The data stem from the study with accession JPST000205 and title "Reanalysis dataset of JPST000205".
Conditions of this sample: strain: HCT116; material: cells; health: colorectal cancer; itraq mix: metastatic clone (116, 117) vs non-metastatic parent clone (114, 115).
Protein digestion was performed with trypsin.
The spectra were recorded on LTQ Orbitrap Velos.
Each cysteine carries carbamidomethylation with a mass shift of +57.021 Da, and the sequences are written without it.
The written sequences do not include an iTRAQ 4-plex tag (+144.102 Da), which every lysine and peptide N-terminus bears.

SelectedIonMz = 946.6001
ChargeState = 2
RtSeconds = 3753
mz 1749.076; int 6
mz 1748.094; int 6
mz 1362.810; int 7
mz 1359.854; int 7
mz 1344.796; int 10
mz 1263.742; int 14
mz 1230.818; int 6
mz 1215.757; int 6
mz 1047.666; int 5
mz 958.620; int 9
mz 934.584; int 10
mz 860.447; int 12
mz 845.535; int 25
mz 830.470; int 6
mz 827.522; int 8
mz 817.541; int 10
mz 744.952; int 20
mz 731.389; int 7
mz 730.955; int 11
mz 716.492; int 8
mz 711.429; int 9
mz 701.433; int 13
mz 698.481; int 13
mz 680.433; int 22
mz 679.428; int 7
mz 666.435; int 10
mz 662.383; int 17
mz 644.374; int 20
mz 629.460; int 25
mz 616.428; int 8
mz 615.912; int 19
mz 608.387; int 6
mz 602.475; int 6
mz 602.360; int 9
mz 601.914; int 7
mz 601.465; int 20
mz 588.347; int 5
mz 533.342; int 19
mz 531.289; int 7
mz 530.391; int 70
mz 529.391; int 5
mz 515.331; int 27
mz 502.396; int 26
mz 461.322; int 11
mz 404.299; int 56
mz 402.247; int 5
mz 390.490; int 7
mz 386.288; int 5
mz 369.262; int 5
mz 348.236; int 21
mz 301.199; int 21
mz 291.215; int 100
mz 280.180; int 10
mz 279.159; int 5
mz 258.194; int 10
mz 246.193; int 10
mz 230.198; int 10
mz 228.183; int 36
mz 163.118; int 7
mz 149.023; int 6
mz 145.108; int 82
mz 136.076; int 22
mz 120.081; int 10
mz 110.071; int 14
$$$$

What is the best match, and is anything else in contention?
LKVSELKEELK (firm)

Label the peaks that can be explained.
y(1) = 291.215, intact tag = 145.108, b(2) = 530.391, y(2) = 404.299, y(3)-H2O = 515.331, a(2) = 502.396, b(5) = 845.535, b(3) = 629.460, b(8)++ = 680.433, y(4)-H2O = 644.374, a(3) = 601.465, b(9)++ = 744.952, b(7)++ = 615.912, y(3) = 533.342, y(4) = 662.383, y(8) = 1263.742, b(4)-H2O = 698.481, y(9)-H2O = 1344.796, b(1) = 258.194, a(1) = 230.198, a(5) = 817.541, y(5) = 934.584, internal-SELK = 602.360, b(6) = 958.620, b(5)-H2O = 827.522, b(4) = 716.492, internal-KEE = 531.289, y(9) = 1362.810, b(8) = 1359.854, b(7) = 1230.818, internal-KVSE = 588.347, internal-KE = 402.247, y(2)-H2O = 386.288, y(6) = 1047.666

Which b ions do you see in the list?
b1, b2, b3, b4, b5, b6, b7, b8 and b9.

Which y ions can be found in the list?
y1, y2, y3, y4, y5, y6, y8 and y9.

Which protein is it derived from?
Heterogeneous nuclear ribonucleoprotein U (HNRNPU, Q00839), residues 11 to 21.

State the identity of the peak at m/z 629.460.
The identity of the m/z 629.460 peak is b(3): the first 3 residues (LKV), charge 1+.